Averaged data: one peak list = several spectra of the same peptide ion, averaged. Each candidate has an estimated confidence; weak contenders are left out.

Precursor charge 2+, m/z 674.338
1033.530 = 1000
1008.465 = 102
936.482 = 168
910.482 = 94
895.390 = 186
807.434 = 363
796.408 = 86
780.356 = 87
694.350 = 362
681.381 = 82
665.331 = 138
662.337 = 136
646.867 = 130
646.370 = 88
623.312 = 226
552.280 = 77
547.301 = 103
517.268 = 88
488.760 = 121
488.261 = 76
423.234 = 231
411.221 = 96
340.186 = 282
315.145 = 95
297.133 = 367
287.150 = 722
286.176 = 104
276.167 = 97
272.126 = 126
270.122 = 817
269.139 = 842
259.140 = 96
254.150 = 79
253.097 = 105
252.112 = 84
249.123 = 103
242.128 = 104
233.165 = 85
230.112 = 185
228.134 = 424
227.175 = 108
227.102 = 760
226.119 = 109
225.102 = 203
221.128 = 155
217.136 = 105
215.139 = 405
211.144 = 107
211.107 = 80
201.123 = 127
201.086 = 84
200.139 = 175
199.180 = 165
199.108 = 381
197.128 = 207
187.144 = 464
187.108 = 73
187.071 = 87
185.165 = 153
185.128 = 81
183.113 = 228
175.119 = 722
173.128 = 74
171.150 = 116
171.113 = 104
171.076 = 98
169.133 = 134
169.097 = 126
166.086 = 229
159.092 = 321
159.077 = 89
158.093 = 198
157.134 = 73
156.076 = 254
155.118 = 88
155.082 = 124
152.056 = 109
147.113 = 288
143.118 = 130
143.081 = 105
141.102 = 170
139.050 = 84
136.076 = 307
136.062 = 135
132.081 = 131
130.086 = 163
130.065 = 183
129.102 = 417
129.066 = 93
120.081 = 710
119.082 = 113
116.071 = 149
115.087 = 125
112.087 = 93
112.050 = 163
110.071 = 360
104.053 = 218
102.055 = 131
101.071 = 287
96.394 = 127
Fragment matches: 101.071 = a1; 102.055 = E immonium; 112.087 = R-NH3 immonium; 120.081 = F immonium; 158.093 = y1-NH3; 159.092 = W immonium; 175.119 = y1; 259.140 = y2-NH3; 272.126 = AAE internal; 276.167 = y2; 287.150 = a2; 297.133 = b2-H2O; 315.145 = b2; 340.186 = PEL internal; 411.221 = PELA internal; 423.234 = y3; 517.268 = y9++; 552.280 = y4; 623.312 = y5; 665.331 = p-H2O++; 694.350 = y6; 807.434 = y7; 936.482 = y8; 1033.530 = y9
Match: QWPELAAEFTR [secure, 99%]
Mods: none; Calculated mass: 1346.6619 Da; Matched intensity: 34%

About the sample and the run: Material from Escherichia coli was analysed. Dissociation method: HCD.